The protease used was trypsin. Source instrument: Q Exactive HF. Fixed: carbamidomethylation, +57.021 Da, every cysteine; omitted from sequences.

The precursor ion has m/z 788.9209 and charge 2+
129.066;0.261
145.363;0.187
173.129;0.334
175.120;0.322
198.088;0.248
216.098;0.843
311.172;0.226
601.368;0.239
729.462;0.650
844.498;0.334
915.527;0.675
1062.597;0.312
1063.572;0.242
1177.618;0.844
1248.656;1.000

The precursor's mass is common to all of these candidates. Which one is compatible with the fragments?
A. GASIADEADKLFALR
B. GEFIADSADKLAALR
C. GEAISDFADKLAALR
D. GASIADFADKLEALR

D; GASIADFADKLEALR. Number of matched b and y ions: 6 for A, 1 for B, 1 for C and 10 for D.

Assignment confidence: confident, 99%
Annotation:
129.07,b2
175.12,y1
198.09,b3-H2O
216.10,b3
311.17,b4-H2O
601.37,y5
729.46,y6
844.50,y7
915.53,y8
1062.60,y9
1177.62,y10
1248.66,y11